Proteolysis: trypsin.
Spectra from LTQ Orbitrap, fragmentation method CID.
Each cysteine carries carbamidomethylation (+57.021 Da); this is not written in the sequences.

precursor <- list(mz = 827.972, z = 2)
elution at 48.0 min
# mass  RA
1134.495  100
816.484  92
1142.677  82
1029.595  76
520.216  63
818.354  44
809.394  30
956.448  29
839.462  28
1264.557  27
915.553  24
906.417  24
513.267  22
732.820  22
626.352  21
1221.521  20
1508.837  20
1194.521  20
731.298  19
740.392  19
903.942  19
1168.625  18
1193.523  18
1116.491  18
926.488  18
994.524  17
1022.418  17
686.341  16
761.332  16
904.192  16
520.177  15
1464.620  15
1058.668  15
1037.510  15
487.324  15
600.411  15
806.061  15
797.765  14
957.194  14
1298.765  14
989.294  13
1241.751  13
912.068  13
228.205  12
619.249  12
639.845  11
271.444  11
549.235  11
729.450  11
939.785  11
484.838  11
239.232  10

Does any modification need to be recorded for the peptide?
No modification to report.

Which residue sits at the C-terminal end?
Lysine, i.e. K.

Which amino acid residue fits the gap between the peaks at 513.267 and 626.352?
Observed 113.085, residue mass 113.084, matched to leucine or isoleucine (L/I).

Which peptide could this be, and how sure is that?
ADIGGVLNVSELNLIK
Estimated confidence: 0.99

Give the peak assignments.
- 816.48: y7
- 1142.68: y10
- 1029.60: y9
- 839.46: b9
- 915.55: y8
- 513.27: b6
- 626.35: b7
- 1508.84: b15
- 740.39: b8
- 1168.63: b12
- 926.49: b10
- 487.32: y4
- 600.41: y5
- 1298.77: y12
- 1241.75: y11
- 729.45: y6

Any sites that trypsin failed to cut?
No site was missed.

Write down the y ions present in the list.
y4, y5, y6, y7, y8, y9, y10, y11 and y12.